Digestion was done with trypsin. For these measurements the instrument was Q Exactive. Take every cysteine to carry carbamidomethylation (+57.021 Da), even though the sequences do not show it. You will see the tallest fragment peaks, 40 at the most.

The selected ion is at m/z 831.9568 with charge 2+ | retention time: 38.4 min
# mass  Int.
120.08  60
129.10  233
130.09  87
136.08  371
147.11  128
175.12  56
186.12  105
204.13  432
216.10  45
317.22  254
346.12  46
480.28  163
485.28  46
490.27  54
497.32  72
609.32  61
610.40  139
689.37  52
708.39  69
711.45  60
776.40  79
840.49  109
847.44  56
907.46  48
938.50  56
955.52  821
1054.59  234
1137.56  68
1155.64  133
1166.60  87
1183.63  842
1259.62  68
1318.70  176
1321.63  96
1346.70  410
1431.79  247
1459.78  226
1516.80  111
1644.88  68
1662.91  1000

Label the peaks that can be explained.
1662.91 [p], 1183.63 [b10], 955.52 [b8], 204.13 [y2], 1346.70 [b11], 136.08 [Y immonium], 317.22 [y3], 1431.79 [a12], 1054.59 [b9], 129.10 [y1-H2O], 1459.78 [b12], 1318.70 [a11], 480.28 [y4], 610.40 [b5], 1155.64 [a10], 147.11 [y1], 1516.80 [b13], 840.49 [b7], 186.12 [y2-H2O], 1166.60 [y10], 130.09 [y1-NH3], 497.32 [b4], 708.39 [y6], 609.32 [y5], 711.45 [b6], 938.50 [b8-NH3], 346.12 [internal-TED]

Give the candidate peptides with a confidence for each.
- RQVILTEDVEYLGK 99%

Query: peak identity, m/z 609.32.
The ion y5 gives the peak at m/z 609.32; it corresponds to the last 5 residues (EYLGK), charge 1+.

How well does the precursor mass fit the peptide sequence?
Theory gives m/z 831.9567; the error is then +0.1 ppm.

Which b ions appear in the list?
b4, b5, b6, b7, b8, b9, b10, b11, b12 and b13.